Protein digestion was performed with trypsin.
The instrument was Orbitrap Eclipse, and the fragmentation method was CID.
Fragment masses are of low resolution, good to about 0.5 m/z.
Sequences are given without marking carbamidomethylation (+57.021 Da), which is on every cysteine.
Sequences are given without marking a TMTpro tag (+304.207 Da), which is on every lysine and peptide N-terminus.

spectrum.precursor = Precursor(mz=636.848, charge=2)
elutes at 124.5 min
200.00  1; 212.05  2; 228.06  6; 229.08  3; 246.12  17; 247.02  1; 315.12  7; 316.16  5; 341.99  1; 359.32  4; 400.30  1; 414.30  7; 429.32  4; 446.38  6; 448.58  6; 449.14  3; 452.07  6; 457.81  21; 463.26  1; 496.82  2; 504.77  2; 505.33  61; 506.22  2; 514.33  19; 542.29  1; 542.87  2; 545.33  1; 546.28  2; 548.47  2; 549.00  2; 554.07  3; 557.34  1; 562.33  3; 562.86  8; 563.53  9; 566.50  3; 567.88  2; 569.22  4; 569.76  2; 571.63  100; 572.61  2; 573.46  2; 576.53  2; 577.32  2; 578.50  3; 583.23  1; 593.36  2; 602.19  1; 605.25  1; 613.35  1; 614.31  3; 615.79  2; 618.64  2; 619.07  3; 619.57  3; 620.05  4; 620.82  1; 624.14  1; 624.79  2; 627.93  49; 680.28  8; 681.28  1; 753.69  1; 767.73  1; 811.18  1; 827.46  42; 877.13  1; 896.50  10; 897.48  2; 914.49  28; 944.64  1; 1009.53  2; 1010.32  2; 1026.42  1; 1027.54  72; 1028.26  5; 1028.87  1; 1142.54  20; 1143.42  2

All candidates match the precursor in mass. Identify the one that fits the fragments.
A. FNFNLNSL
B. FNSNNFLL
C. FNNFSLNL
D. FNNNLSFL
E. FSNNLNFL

Candidate C.

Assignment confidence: very strong, 99%
Ion assignments:
y2: 246.12
y3: 359.32
y4: 446.38
y5: 593.36
b2: 566.50
b3: 680.28
b4: 827.46
b5: 914.49
b6: 1027.54
y2-18: 228.06
y4-17: 429.32
b2-18: 548.47
b5-18: 896.50
b6-18: 1009.53
precursor-18^2+: 627.93
b3 isotope: 681.28